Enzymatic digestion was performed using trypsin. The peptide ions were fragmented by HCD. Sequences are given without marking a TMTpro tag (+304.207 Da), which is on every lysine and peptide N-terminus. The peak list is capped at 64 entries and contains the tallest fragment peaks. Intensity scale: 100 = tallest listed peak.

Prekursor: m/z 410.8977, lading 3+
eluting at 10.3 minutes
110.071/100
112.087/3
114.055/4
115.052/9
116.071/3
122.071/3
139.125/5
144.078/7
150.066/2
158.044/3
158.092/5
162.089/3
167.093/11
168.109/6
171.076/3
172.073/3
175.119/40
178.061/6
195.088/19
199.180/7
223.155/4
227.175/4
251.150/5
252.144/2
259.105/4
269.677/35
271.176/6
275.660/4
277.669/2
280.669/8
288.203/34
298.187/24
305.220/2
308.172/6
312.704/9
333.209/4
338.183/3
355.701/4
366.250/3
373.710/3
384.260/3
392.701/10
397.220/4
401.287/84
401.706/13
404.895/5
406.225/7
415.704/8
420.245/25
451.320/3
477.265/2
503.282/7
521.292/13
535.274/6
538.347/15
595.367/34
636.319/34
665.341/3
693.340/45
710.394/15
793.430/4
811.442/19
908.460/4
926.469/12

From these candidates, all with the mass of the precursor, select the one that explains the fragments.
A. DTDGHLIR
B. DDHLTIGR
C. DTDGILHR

A - DTDGHLIR. Per candidate, the matched b and y ions number 16 for A, 5 for B and 13 for C.

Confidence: 99%
Fragment assignments: 110.071: imm H, 112.087: imm R-NH3, 158.092: y1-NH3, 167.093: internal-GH-CO, 175.119: y1, 195.088: internal-GH, 199.180: internal-LI-CO, 223.155: internal-HL-CO, 227.175: internal-LI, 251.150: internal-HL, 269.677: y4^2, 271.176: y2-NH3, 288.203: y2, 298.187: y5^2, 308.172: internal-GHL, 355.701: y6^2, 384.260: y3-NH3, 397.220: y7-H2O^2, 401.287: y3, 404.895: parent-H2O^3, 406.225: y7^2, 415.704: b5^2, 420.245: b1, 503.282: b2-H2O, 521.292: b2, 538.347: y4, 595.367: y5, 636.319: b3, 665.341: a4, 693.340: b4, 710.394: y6, 793.430: y7-H2O, 811.442: y7